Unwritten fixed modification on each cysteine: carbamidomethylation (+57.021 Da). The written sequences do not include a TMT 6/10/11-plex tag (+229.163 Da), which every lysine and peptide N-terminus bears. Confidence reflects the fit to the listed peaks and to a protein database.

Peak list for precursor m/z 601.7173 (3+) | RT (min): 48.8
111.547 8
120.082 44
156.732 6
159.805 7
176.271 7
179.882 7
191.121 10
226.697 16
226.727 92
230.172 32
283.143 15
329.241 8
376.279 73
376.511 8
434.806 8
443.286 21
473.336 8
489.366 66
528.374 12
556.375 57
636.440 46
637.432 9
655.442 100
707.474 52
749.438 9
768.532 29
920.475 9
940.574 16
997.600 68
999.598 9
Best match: VNLVIGDGVAFLK
Estimated probability: 0.99
PTMs: only the fixed ones
Chemical formula: C79[13C]8H145N17[15N]2O21
Calculated mass: 1802.1072 Da
Backbone bonds with an ion: 11 of 12
Neutral mass: 1802.130 Da
Assignments: 376.279 = y1, 489.366 = y2, 636.440 = y3, 707.474 = y4, 329.241 = b1, 443.286 = b2, 556.375 = b3, 655.442 = b4, 768.532 = b5, 940.574 = b7, 997.600 = b8, 637.432 = b4-18, 528.374 = a3, 120.082 = imm(F), 230.172 = tag ion

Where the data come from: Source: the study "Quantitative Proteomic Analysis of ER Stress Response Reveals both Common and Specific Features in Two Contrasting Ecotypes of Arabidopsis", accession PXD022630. The sample comes from Arabidopsis thaliana. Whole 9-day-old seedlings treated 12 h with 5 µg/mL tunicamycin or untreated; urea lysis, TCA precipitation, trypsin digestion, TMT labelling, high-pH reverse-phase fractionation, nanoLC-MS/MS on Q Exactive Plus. The sample: material: whole seedlings. Protein digestion was performed with trypsin. Frag. method: HCD.